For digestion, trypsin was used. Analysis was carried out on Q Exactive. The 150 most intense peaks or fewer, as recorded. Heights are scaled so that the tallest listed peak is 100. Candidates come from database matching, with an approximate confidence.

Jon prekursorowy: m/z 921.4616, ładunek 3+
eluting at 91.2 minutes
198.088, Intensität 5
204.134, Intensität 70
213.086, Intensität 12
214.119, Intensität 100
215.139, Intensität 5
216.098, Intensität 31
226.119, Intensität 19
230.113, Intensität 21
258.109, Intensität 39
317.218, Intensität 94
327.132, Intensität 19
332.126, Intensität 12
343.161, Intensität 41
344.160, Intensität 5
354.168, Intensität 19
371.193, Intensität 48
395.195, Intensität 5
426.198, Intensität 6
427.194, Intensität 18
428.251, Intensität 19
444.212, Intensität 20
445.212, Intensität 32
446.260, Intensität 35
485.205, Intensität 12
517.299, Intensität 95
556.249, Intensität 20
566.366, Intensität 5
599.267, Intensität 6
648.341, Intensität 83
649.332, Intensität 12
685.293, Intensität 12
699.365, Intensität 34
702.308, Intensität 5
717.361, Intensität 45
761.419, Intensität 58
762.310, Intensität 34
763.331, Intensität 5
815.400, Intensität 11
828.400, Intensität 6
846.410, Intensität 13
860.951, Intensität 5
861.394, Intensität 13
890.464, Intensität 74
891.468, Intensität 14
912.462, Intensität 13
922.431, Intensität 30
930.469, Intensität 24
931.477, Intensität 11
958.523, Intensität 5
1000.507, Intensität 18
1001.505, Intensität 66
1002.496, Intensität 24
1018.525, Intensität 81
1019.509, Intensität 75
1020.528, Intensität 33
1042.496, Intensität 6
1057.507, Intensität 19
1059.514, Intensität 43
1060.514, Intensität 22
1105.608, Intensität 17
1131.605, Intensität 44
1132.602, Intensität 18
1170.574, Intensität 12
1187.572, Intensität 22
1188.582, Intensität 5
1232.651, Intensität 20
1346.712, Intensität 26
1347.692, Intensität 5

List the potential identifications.
1) NVETMNKLEQTQNTIQELMAELGK, probability 0.99

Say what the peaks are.
  204.134 y2
  317.218 y3
  446.260 y4
  517.299 y5
  648.341 y6
  761.419 y7
  890.464 y8
  1018.525 y9
  1131.605 y10
  1232.651 y11
  1346.712 y12
  214.119 b2
  343.161 b3
  444.212 b4
  930.469 b8
  1059.514 b9
  1187.572 b10
  428.251 y4-H2O
  1000.507 y9-H2O
  1001.505 y9-NH3
  426.198 b4-H2O
  912.462 b8-H2O
  1042.496 b9-NH3
  198.088 internal NT-H2O
  215.139 internal TI
  216.098 internal NT
  230.113 internal QT
  258.109 internal EQ
  332.126 internal MAE
  371.193 internal LEQ
  445.212 internal ELMA
  891.468 y8 iso1
  931.477 b8 iso1
  1060.514 b9 iso1
  1132.602 y10 iso1
  1188.582 b10 iso1

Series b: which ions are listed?
b2, b3, b4, b8, b9 and b10.

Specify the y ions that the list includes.
y2, y3, y4, y5, y6, y7, y8, y9, y10, y11 and y12.